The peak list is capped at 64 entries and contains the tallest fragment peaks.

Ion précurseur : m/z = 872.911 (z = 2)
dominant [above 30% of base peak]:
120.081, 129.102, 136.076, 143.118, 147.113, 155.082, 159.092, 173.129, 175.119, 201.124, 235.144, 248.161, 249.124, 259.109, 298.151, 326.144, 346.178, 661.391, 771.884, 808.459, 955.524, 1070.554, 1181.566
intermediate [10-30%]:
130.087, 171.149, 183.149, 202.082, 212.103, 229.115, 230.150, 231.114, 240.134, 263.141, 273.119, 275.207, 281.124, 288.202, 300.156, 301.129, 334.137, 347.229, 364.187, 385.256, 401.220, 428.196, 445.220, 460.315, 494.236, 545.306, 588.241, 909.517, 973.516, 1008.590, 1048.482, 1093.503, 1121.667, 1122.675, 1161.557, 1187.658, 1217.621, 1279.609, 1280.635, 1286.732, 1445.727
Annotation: y1 +K = 147.113 | y2 +T = 248.161 | y3 +V = 347.229 | y4 +L = 460.315 | y6 +SN = 661.391 | y7 +F = 808.459 | y8 +F = 955.524 | y9 +D = 1070.554 | y10 +F = 1217.621 | y14(2+) = 771.884 | y1-H2O = 129.102 | y1-NH3 = 130.087 | y2-H2O = 230.150 | PGG internal = 212.103 | PGGN internal = 326.144 | PGGNFD internal = 588.241 | Imm-F = 120.081
Interpretation: DSPGGNFDFFSNLVTK
Conf.: near certain
Close rivals: n/a
PTMs: none | Molecular formula: C79H113N19O26 | Calculated mass: 1743.8104 Da | Protein match: Epimerase family protein SDR39U1 (Sdr39u1, Q5M8N4) | Protein's organism: Mus musculus | Precursor neutral mass: 1743.807 Da

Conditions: Source organism: Mus musculus. Conditions of this sample: material: kidney mitochondrial membranes; genotype: wild type; health: healthy; time: age 4-5 weeks. Peptides were produced with trypsin as the protease. Instrument: Q Exactive HF (fragmentation by HCD).